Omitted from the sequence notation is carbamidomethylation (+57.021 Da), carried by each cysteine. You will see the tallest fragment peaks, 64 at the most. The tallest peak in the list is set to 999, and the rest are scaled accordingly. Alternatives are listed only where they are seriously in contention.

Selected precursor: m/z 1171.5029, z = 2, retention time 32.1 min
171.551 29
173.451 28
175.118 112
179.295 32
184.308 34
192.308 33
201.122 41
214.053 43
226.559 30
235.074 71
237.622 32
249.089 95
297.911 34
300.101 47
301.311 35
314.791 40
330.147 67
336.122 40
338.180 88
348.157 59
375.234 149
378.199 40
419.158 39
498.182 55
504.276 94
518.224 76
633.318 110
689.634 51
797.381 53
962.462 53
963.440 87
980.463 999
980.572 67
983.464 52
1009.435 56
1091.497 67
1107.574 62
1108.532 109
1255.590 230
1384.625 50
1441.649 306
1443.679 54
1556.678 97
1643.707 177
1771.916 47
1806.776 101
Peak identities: y1 +R at 175.118, y3 +SI at 375.234, y4 +E at 504.276, y5 +E at 633.318, y8 +PSY at 980.463, y10 +FQ at 1255.590, y11 +E at 1384.625, y12 +G at 1441.649, y13 +D at 1556.678, y14 +S at 1643.707, y15 +Y at 1806.776, b2 +VT at 201.122, b3 +M[Oxidation] at 348.157, y8-H2O at 962.462, y8-NH3 at 963.440, y9-NH3 at 1091.497, b3-H2O at 330.147, b5-H2O at 518.224, M[Oxidation]S internal at 235.074, TM[Oxidation] internal at 249.089, TM[Oxidation]S internal at 336.122
Leading candidate: VTM[Oxidation]STYSDGEFQPSYEESIR [99%]
PTMs: oxidation on M3; Molecular formula: C100H148N24O39S; Calculated monoisotopic mass: 2341.0056 Da; Backbone bonds with an ion: 13 of 19

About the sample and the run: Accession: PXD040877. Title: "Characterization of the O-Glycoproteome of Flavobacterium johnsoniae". Material from Flavobacterium johnsoniae UW101 was analysed. Cleavage enzyme: trypsin. Instrument = Orbitrap Fusion Lumos.